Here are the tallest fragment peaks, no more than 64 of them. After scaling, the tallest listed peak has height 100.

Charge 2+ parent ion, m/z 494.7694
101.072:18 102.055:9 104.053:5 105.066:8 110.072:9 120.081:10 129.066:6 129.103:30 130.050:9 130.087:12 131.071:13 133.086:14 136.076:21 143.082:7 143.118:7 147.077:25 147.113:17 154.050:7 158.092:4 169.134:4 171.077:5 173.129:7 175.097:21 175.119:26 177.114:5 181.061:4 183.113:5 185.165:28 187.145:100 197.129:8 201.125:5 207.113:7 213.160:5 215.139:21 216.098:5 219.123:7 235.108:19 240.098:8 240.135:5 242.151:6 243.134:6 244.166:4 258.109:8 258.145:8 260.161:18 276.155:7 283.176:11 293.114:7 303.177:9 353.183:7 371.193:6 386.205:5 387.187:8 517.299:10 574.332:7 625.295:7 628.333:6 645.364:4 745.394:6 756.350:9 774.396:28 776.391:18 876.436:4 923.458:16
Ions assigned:
147.11 → y1+
276.16 → y2+
517.30 → y4+
645.36 → y5+
774.40 → y6+
215.14 → b2+
129.10 → y1-H2O+
130.09 → y1-NH3+
258.15 → y2-H2O+
386.21 → y3-H2O+
387.19 → y3-NH3+
628.33 → y5-NH3+
197.13 → b2-H2O+
187.15 → a2+
353.18 → internal LEQ-H2O
371.19 → internal LEQ
101.07 → imm Q
102.06 → imm E
Best hit: TLEQLQEK
Conf.: 0.95
Formula: C42H73N11O16
Bonds covered: 5 of 7
Taxon: Homo sapiens
Observed mass: 987.524 Da

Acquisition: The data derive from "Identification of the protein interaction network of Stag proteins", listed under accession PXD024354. Species: Homo sapiens. Sample details: strain: HCT116 RAD21-mAID-mClover OsTIR1; material: chromatin-bound protein immunoprecipitate. The protease here was trypsin. Which instrument? Q Exactive. Fragment peaks have been charge-reduced to 1+ wherever their charge could be determined.